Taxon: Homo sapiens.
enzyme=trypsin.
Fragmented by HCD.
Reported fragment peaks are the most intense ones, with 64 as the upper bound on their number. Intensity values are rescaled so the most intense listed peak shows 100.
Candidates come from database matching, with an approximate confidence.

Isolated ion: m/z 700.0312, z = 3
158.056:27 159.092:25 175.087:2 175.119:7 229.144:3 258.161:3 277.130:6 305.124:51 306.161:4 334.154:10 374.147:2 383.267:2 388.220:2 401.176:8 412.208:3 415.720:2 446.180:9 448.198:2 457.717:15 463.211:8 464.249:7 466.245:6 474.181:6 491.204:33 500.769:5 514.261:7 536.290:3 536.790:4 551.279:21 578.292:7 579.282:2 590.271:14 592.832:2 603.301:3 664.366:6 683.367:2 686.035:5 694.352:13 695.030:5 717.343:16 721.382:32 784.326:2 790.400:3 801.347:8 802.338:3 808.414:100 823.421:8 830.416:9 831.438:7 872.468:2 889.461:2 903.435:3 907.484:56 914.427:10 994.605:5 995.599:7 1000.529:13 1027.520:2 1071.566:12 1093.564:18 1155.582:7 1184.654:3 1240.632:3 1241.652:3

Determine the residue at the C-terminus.
It is arginine (R).

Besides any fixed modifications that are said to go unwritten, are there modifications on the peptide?
Yes, the peptide bears carbamylation on the N-terminus.

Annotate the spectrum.
175.119 y1+ +R, 466.245 y4+ +GYA, 603.301 y5+ +H, 717.343 y6+ +N, 830.416 y7+ +I, 415.720 y7++, 1000.529 y9+ +GI, 500.769 y9++, 1071.566 y10+ +A, 536.290 y10++, 1184.654 y11+ +L, 592.832 y11++, 801.347 b5+, 401.176 b5++, 914.427 b6+ +L, 457.717 b6++, 1027.520 b7+ +L, 514.261 b7++, 1155.582 b9+ +AG, 578.292 b9++, 872.468 y15-H2O++, 784.326 b5-NH3+, 808.414 b13-NH3++, 694.352 precursor-NH3+++, 159.092 immonium W

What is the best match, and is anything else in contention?
[+43.0058]-RHDYWLLAGIINHGYAR
How sure: almost certain, 99%
Not ruled out: n/a